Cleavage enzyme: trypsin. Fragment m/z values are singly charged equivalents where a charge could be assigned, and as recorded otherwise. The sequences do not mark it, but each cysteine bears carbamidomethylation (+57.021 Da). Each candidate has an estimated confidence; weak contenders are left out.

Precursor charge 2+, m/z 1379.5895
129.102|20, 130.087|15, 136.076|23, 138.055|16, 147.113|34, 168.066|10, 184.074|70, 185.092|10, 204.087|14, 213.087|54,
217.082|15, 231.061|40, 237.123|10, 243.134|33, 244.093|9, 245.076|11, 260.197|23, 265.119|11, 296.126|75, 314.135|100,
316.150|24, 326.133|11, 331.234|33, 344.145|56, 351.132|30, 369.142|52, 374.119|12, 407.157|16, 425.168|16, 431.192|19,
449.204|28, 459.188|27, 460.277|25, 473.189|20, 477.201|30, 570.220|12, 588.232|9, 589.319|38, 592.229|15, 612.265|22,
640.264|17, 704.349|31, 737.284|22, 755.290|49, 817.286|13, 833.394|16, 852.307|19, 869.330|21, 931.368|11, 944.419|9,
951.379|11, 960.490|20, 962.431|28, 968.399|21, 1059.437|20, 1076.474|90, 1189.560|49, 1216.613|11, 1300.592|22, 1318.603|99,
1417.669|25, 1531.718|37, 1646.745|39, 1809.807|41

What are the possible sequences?
DDLEPDTYYDNVEINEEDEEALK
Assignment confidence: high

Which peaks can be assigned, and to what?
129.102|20 y1-H2O, 130.087|15 y1-NH3, 136.076|23 imm. Y, 138.055|16 ?, 147.113|34 y1, 168.066|10 ?, 184.074|70 ?, 185.092|10 PD-CO internal, 204.087|14 ?, 213.087|54 PD internal,
217.082|15 DT internal, 231.061|40 b2, 237.123|10 TY-CO internal, 243.134|33 LE internal, 244.093|9 NE internal, 245.076|11 ED internal, 260.197|23 y2, 265.119|11 TY internal, 296.126|75 PDT-H2O internal, 314.135|100 PDT internal,
316.150|24 a3, 326.133|11 b3-H2O, 331.234|33 y3, 344.145|56 b3, 351.132|30 ?, 369.142|52 ?, 374.119|12 EED internal, 407.157|16 ?, 425.168|16 ?, 431.192|19 ?,
449.204|28 ?, 459.188|27 ?, 460.277|25 y4, 473.189|20 b4, 477.201|30 PDTY internal, 570.220|12 ?, 588.232|9 ?, 589.319|38 y5, 592.229|15 ?, 612.265|22 ?,
640.264|17 PDTYY internal, 704.349|31 y6, 737.284|22 ?, 755.290|49 PDTYYD internal, 817.286|13 ?, 833.394|16 y7, 852.307|19 ?, 869.330|21 ?, 931.368|11 b8-H2O, 944.419|9 y8-H2O,
951.379|11 ?, 960.490|20 ?, 962.431|28 y8, 968.399|21 ?, 1059.437|20 ?, 1076.474|90 y9, 1189.560|49 y10, 1216.613|11 ?, 1300.592|22 y11-H2O, 1318.603|99 y11,
1417.669|25 y12, 1531.718|37 y13, 1646.745|39 y14, 1809.807|41 y15

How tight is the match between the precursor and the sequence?
Calculation gives m/z 1379.5905, hence an error of -0.7 ppm.

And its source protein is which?
Bystin (LOC118262385, A0A9R0CUB5, Spodoptera frugiperda), residues 99 to 121 (not unique: other genes encoding it, 1).

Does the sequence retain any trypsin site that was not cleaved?
No missed sites.

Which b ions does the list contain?
b2, b3 and b4.